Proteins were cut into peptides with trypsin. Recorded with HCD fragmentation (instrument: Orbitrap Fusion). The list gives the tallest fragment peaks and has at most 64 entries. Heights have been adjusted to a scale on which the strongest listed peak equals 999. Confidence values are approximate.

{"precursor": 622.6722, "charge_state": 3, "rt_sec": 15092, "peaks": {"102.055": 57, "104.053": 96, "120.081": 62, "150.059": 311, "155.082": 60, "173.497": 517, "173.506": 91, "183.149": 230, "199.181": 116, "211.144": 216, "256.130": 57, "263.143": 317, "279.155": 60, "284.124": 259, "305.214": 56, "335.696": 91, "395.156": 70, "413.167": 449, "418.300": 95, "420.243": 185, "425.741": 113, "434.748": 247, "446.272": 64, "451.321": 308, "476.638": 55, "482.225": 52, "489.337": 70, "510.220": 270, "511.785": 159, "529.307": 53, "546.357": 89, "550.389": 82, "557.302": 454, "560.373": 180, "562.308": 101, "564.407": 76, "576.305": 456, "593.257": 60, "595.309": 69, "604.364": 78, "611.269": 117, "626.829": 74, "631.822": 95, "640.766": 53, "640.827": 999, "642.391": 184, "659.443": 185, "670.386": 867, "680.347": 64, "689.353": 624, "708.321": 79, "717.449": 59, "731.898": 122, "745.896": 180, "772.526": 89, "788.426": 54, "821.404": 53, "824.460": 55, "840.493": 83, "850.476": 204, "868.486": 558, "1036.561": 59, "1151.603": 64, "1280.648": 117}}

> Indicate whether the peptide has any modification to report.
Yes. Mods: a TMTpro tag on the N-terminus.

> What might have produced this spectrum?
[+304.2071]-DHLPTPGEEPLILM
ID confidence: firm

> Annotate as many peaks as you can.
y1 150.059, y2 263.143, b1 420.243, b2 557.302, b2^2+ 279.155, b3 670.386, b3^2+ 335.696, b5 868.486, b5^2+ 434.748, b7^2+ 511.785, b8 1151.603, b8^2+ 576.305, b9 1280.648, b9^2+ 640.827, b10^2+ 689.353, b11^2+ 745.896, b5-H2O 850.476, b5-H2O^2+ 425.741, b9-H2O^2+ 631.822, b10-H2O^2+ 680.347, a2 529.307, a3 642.391, a5 840.493, internal PG 155.082, internal LP-CO 183.149, internal LP 211.144, internal TPG 256.130, internal PGE 284.124, internal PGEE 413.167, internal PTPGE 482.225, internal PGEEP 510.220, internal PTPGEE 611.269, imm(E) 102.055, imm(M) 104.053, whole tag 305.214

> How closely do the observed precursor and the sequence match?
Theoretical m/z = 622.6716, thus error = +1.0 ppm.

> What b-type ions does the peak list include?
b1, b2, b3, b5, b7, b8, b9, b10 and b11.